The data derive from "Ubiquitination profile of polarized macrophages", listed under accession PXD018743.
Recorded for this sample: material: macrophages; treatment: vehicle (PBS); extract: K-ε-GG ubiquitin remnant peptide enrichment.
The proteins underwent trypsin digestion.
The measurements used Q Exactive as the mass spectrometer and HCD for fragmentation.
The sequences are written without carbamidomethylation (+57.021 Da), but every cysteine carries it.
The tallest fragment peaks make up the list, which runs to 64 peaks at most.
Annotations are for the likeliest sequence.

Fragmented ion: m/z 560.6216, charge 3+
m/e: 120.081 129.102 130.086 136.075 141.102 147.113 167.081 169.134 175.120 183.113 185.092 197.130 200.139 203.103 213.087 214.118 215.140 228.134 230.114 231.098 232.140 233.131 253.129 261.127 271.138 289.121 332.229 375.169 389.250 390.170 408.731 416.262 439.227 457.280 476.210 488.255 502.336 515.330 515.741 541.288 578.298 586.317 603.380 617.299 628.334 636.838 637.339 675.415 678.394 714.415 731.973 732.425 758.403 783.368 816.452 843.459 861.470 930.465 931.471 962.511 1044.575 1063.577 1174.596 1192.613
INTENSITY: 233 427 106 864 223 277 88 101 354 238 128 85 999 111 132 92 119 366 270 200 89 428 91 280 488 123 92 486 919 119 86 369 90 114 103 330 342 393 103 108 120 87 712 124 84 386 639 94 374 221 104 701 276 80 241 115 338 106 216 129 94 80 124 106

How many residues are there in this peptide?
Its length is 13 residues.

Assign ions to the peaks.
129.102 -> y1-H2O, 130.086 -> y1-NH3, 147.113 -> y1, 185.092 -> int. TT-H2O, 197.130 -> int. TI-H2O, 200.139 -> a2, 203.103 -> int. TT, 213.087 -> int. ET-H2O, 215.140 -> int. TI, 228.134 -> b2, 231.098 -> int. ET, 233.131 -> int. LM(ox)-CO, 261.127 -> int. LM(ox), 375.169 -> b3, 389.250 -> y2, 390.170 -> int. M(ox)IE, 457.280 -> int. TIK(gg), 488.255 -> b4, 502.336 -> y3, 586.317 -> int. ETIK(gg), 603.380 -> y4, 617.299 -> b5, 714.415 -> y5-H2O, 732.425 -> y5, 843.459 -> y6-H2O, 861.470 -> y6, 962.511 -> y7, 1063.577 -> y8, 1174.596 -> y9-H2O, 1192.613 -> y9

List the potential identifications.
NLM(ox)IETTEETIK(gg)K, 99%

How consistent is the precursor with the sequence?
Calculated m/z: 560.6222; error: -1.1 ppm.

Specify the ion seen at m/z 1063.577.
It is y8 at m/z 1063.577: the last 8 residues (TTEETIKK), charge 1+.

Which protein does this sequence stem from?
RNA-binding protein 47 (Rbm47, Q91WT8), residues 252 to 264.